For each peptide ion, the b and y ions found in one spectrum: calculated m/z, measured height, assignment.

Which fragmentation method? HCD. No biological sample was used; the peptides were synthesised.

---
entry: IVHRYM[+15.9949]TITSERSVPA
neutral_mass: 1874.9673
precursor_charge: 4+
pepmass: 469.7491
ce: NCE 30
mz_array: [187.108, 213.160, 253.664, 335.195, 350.219, 408.713, 459.237, 501.929, 515.779, 530.940, 563.963, 566.303, 596.314, 745.384, 752.390, 795.906]
intensity_array: [100, 19, 2, 5, 5, 11, 22, 11, 13, 72, 84, 5, 5, 5, 3, 21]
annotation: ["y2", "b2", "b4++", "b5++", "b3", "b6++", "b7++", "b12+++", "b8++", "b13+++", "b14+++", "b9++", "b15+++", "y7", "b12++", "b13++"]

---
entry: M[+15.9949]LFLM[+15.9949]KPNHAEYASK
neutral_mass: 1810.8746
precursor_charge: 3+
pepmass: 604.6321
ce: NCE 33
mz_array: [147.113, 234.145, 261.127, 305.182, 403.196, 408.195, 460.217, 468.245, 504.256, 508.743, 521.279, 572.786, 572.791, 597.288, 608.304, 646.309, 668.315, 668.325, 672.826, 702.851, 776.385, 805.384, 832.927, 893.462, 919.427, 1016.480, 1144.564, 1144.575, 1291.610]
intensity_array: [34, 54, 74, 24, 40, 65, 4, 30, 2, 28, 5, 30, 30, 22, 2, 42, 33, 33, 5, 63, 81, 17, 16, 2, 10, 100, 18, 18, 4]
annotation: ["y1", "y2", "b2", "y3", "y7++", "b3", "y8++", "y4", "b8++", "y9++", "b4", "b9++", "y10++", "y5", "b10++", "y11++", "b5", "y6", "b11++", "y12++", "y13++", "y7", "y14++", "b7", "y8", "y9", "b9", "y10", "y11"]

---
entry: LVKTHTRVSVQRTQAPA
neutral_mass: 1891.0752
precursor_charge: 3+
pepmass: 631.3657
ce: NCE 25
mz_array: [187.108, 213.160, 258.145, 625.372, 657.368, 725.897, 776.421, 817.976, 840.469, 853.495, 890.003]
intensity_array: [27, 16, 5, 64, 20, 35, 90, 7, 100, 32, 6]
annotation: ["y2", "b2", "y3", "b11++", "y12++", "y13++", "y14++", "b14++", "y15++", "b15++", "y16++"]

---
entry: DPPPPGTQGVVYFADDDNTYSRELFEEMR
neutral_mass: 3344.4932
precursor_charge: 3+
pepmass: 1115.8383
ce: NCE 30
mz_array: [104.051, 175.119, 213.087, 306.159, 310.140, 407.193, 435.202, 787.867, 824.397, 845.380, 902.894, 953.440, 960.407, 1069.460, 1150.992, 1200.526, 1278.571, 1342.600, 1393.124, 1470.161, 1518.688, 1567.214]
intensity_array: [2, 21, 85, 59, 100, 19, 16, 65, 4, 32, 36, 7, 6, 7, 20, 20, 26, 5, 6, 55, 37, 17]
annotation: ["imm M", "y1", "b2", "y2", "b3", "b4", "y3", "y12++", "y6", "y13++", "y14++", "y7", "y15++", "y17++", "y18++", "y19++", "y21++", "y22++", "y23++", "y25++", "y26++", "y27++"]

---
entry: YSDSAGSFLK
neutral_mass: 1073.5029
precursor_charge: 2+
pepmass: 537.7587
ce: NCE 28
mz_array: [147.113, 251.103, 260.197, 366.130, 551.319, 622.356, 709.388, 824.415, 911.447]
intensity_array: [22, 50, 5, 15, 35, 24, 34, 100, 77]
annotation: ["y1", "b2", "y2", "b3", "y5", "y6", "y7", "y8", "y9"]

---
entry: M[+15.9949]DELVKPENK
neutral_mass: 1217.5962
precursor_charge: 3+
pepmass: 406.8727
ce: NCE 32
mz_array: [147.113, 244.129, 261.156, 263.070, 308.177, 357.711, 390.198, 392.112, 414.253, 478.774, 487.251, 536.288, 615.346, 714.414, 827.499]
intensity_array: [11, 38, 39, 11, 13, 7, 9, 14, 9, 3, 100, 5, 17, 7, 2]
annotation: ["y1", "y4++", "y2", "b2", "y5++", "y6++", "y3", "b3", "y7++", "y8++", "y4", "y9++", "y5", "y6", "y7"]

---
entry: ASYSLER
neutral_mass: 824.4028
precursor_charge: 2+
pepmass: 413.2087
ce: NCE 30
mz_array: [159.076, 175.119, 304.162, 334.174, 409.172, 417.246, 504.278, 667.341, 754.373]
intensity_array: [17, 17, 7, 4, 1, 21, 100, 75, 30]
annotation: ["b2", "y1", "y2", "y5++", "b4", "y3", "y4", "y5", "y6"]

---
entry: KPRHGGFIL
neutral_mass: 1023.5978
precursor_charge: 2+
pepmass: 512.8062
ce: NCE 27
mz_array: [132.102, 226.155, 245.186, 317.183, 382.256, 390.717, 447.259, 448.759, 519.315, 576.336, 633.358, 643.356, 780.426, 799.457, 896.510]
intensity_array: [8, 1, 6, 1, 1, 30, 100, 6, 3, 1, 2, 3, 18, 3, 19]
annotation: ["y1", "b2", "y2", "b6++", "b3", "b7++", "b8++", "y8++", "b4", "b5", "b6", "y6", "b7", "y7", "y8"]

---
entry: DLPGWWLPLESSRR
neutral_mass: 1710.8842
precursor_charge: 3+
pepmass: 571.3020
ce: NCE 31
mz_array: [175.119, 229.118, 253.146, 317.667, 326.171, 331.220, 374.209, 383.193, 418.252, 422.735, 479.277, 505.284, 569.272, 572.317, 634.327, 665.357, 693.867, 742.394, 747.411, 844.464, 957.548, 1143.627]
intensity_array: [5, 11, 3, 1, 1, 1, 1, 1, 1, 19, 21, 3, 1, 56, 1, 37, 75, 100, 1, 6, 1, 1]
annotation: ["y1", "b2", "y4++", "y5++", "b3", "y2", "y6++", "b4", "y3", "y7++", "y8++", "y4", "b5", "y9++", "y5", "y10++", "y11++", "y12++", "y6", "y7", "y8", "y9"]

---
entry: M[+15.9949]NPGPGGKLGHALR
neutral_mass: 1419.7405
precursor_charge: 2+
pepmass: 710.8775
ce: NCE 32
mz_array: [175.119, 262.086, 288.203, 359.240, 416.160, 496.299, 503.301, 531.812, 553.320, 580.338, 637.360, 666.405, 851.521, 908.542, 1005.595, 1062.617, 1159.669]
intensity_array: [7, 13, 2, 3, 3, 2, 16, 13, 10, 100, 2, 7, 4, 4, 20, 13, 26]
annotation: ["y1", "b2", "y2", "y3", "b4", "y4", "y10++", "y11++", "y5", "y12++", "y13++", "y6", "y8", "y9", "y10", "y11", "y12"]

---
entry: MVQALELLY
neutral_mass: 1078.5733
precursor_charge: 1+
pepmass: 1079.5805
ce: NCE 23
mz_array: [231.116, 295.165, 359.175, 408.249, 430.212, 537.292, 543.296, 650.376, 672.339, 721.413, 785.423, 849.472, 898.507]
intensity_array: [1, 1, 4, 1, 12, 1, 20, 2, 49, 1, 100, 3, 71]
annotation: ["b2", "y2", "b3", "y3", "b4", "y4", "b5", "y5", "b6", "y6", "b7", "y7", "b8"]

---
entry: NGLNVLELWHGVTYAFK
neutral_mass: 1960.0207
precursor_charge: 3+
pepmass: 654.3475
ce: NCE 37
mz_array: [147.113, 172.072, 183.113, 285.156, 294.181, 365.218, 461.743, 528.282, 611.324, 728.398, 732.388, 785.419, 922.478, 1108.557, 1221.641, 1350.684, 1463.768]
intensity_array: [85, 100, 17, 62, 37, 22, 28, 17, 19, 29, 26, 89, 69, 29, 16, 20, 13]
annotation: ["y1", "b2", "y3++", "b3", "y2", "y3", "y8++", "y4", "y10++", "y6", "y12++", "y7", "y8", "y9", "y10", "y11", "y12"]

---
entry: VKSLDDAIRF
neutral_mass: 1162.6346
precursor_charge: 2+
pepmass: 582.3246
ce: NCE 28
mz_array: [166.086, 228.171, 272.160, 311.171, 315.203, 322.187, 435.271, 499.785, 506.309, 532.790, 543.314, 621.336, 658.341, 729.378, 736.362, 842.462, 849.446, 936.479, 1064.573]
intensity_array: [2, 40, 1, 3, 8, 4, 2, 8, 9, 56, 6, 13, 3, 1, 15, 1, 13, 100, 2]
annotation: ["y1", "b2", "b5++", "y5++", "b3", "y2", "y3", "b9++", "y4", "y9++", "b5", "y5", "b6", "b7", "y6", "b8", "y7", "y8", "y9"]

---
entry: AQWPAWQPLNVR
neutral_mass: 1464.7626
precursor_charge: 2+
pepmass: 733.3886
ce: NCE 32
mz_array: [175.119, 200.103, 274.187, 363.716, 386.182, 388.230, 456.756, 483.235, 501.314, 540.801, 554.272, 598.367, 633.841, 726.426, 740.352, 868.410, 912.505, 983.542, 1080.595, 1266.674]
intensity_array: [4, 63, 2, 1, 11, 3, 1, 11, 1, 22, 2, 49, 17, 19, 1, 1, 20, 14, 100, 12]
annotation: ["y1", "b2", "y2", "y6++", "b3", "y3", "y7++", "b4", "y4", "y9++", "b5", "y5", "y10++", "y6", "b6", "b7", "y7", "y8", "y9", "y10"]